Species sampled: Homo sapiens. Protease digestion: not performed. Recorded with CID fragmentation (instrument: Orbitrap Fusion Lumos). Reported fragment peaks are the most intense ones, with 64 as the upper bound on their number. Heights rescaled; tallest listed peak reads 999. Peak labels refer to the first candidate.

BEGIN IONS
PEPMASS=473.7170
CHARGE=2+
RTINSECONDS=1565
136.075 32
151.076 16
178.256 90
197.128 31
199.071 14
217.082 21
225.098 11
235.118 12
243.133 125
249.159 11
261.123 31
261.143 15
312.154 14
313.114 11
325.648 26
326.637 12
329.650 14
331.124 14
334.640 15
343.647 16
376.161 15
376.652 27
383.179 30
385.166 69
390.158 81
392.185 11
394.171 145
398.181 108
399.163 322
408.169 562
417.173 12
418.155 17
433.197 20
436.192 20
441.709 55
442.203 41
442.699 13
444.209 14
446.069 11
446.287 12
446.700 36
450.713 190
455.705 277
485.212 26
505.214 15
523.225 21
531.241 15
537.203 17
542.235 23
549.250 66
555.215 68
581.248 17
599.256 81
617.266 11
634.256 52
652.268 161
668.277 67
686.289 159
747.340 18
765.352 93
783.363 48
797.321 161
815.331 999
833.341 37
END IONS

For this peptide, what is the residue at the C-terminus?
Leucine or isoleucine, written L/I.

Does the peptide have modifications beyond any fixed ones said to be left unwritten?
Negative.

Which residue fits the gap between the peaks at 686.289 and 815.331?
The gap equals 129.042 and corresponds to glutamate (E), which has a residue mass of 129.043.

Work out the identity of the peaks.
261.143 y2 +EL; 549.250 y6; 783.363 y8 +PH; 392.185 y8(2+); 261.123 b2 +YP; 398.181 b3 +H; 485.212 b4 +S; 542.235 b5 +G; 599.256 b6 +G; 686.289 b7 +S; 343.647 b7(2+); 815.331 b8 +E; 408.169 b8(2+); 243.133 y2-H2O; 444.209 y5-H2O; 531.241 y6-H2O; 765.352 y8-H2O; 383.179 y8-H2O(2+); 581.248 b6-H2O; 668.277 b7-H2O; 334.640 b7-H2O(2+); 797.321 b8-H2O; 399.163 b8-H2O(2+); 199.071 int(SE-H2O); 217.082 int(SE); 225.098 int(HS); 235.118 int(PH); 331.124 int(GGSE); 436.192 int(PHSGG); 523.225 int(PHSGGS); 136.075 imm(Y)

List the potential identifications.
- YPHSGGSEL | secure

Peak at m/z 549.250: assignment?
That's y6 at m/z 549.250, in other words the last 6 residues (SGGSEL), charge 1+.

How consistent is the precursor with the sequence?
Calculation gives m/z 473.7169, hence an error of +0.2 ppm.

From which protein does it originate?
T-box brain protein 1 (TBR1, Q16650), residues 24 to 32.

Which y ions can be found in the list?
y2, y6 and y8.